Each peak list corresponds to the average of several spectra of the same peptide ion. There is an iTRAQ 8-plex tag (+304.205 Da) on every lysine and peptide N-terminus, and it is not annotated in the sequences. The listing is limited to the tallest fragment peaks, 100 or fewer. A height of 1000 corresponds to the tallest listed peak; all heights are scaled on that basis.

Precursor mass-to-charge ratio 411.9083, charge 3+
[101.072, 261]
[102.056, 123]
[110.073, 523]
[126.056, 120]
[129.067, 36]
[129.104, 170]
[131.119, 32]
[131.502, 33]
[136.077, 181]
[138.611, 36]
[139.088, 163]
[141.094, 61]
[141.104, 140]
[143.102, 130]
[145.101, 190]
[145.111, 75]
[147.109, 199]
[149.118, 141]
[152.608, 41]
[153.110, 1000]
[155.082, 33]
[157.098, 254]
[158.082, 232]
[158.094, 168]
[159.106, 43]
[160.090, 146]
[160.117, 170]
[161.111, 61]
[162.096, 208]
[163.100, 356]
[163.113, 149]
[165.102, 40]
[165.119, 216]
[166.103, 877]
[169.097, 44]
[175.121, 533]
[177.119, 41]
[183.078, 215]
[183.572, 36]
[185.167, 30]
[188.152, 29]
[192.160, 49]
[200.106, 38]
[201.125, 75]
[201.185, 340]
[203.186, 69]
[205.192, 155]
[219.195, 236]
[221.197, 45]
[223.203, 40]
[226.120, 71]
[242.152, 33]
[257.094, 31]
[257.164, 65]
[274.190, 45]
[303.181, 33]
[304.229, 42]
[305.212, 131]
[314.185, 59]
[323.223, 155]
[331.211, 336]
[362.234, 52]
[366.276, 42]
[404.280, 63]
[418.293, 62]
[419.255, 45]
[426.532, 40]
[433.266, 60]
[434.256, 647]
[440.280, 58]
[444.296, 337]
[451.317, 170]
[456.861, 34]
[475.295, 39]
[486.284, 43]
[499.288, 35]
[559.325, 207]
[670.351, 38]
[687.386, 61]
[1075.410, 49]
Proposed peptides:
1. ELQDIGVR, very strong, 99%
Mods: only the fixed ones
Chemical formula: C46[13C]7H92N15[15N]O17
From protein: Chromosome partition protein MukB (mukB, P22523)
Position in protein: 1041-1048
Organism: Escherichia coli
Matched peaks: 175.12 -> y1 | 274.19 -> y2 | 331.21 -> y3 | 444.30 -> y4 | 559.33 -> y5 | 687.39 -> y6 | 434.26 -> b1 | 158.09 -> y1-NH3 | 257.16 -> y2-NH3 | 314.19 -> y3-NH3 | 670.35 -> y6-NH3 | 101.07 -> immonium Q | 102.06 -> immonium E | 305.21 -> whole tag

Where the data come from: Source organism: Escherichia coli. The fragmentation method was HCD.